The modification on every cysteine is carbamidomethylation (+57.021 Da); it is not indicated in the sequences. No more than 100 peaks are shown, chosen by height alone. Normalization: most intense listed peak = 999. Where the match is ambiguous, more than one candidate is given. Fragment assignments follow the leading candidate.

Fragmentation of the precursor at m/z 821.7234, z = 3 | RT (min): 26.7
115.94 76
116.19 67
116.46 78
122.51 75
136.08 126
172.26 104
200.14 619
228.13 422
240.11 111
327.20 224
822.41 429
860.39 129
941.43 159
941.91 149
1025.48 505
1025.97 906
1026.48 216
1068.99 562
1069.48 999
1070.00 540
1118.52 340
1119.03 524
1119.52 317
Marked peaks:
imm Y: 136.08
a2: 200.14
b2: 228.13
b3: 327.20
y16 2+: 941.43
y18 2+: 1025.48
y18 2+ isotope: 1025.97
y18 2+ 2nd isotope: 1026.48
y19 2+: 1068.99
y19 2+ isotope: 1069.48
y20 2+: 1118.52
Interpretation: NLVSPAYCTQESREEIPGGEAR
Probability: 60%
Runners-up: other, probability 40%
Neutral mass: 2462.148 Da

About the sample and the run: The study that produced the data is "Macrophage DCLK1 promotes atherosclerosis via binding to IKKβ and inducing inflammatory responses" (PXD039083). Material from Homo sapiens was analysed. The sample: strain: HEK293T; material: cell lysate immunoprecipitate; genotype: Flag-DCLK1 overexpression; extract: co-immunoprecipitation. The digesting enzyme was trypsin. Instrument: Q Exactive Plus (fragmentation by HCD).